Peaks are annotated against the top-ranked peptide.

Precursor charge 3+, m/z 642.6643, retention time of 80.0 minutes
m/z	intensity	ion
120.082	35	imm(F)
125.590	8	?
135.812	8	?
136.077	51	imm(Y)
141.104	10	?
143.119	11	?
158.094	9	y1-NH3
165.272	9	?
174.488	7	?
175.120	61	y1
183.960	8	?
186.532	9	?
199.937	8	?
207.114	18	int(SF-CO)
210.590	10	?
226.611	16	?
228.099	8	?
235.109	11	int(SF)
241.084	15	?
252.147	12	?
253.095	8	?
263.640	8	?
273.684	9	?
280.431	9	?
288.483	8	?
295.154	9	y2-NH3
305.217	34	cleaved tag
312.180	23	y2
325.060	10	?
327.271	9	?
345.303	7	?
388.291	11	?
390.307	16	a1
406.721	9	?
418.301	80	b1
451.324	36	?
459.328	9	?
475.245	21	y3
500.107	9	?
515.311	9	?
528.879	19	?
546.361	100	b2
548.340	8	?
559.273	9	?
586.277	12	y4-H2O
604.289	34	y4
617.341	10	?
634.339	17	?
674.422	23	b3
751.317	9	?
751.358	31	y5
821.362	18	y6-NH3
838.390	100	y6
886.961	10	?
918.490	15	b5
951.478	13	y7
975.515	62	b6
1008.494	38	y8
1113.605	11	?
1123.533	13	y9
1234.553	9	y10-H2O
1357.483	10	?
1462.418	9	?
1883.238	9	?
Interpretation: (+304.21)-LQQEDGISFEYHR - almost certain
PTMs: a TMTpro tag on the N-terminus; Elemental formula: C79[13C]7H129N21[15N]2O27; Calculated mass: 1924.9604 Da; Precursor mass error: +5.5 ppm; Backbone bonds with an ion: 12 of 12; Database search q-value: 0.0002; From protein: Carboxypeptidase E (Cpe, Q00493); Protein positions: 43-55; Taxon: Mus musculus; Observed mass: 1924.971 Da; Order not shown by the fragments: none

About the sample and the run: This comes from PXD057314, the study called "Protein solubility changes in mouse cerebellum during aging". In terms of species, the sample is from Mus musculus. Recorded for this sample: run type: fraction series; material: cerebellum; fraction: 54. Protein cleavage by trypsin. Peptides were fragmented with HCD and the spectra were recorded on Orbitrap Exploris 480.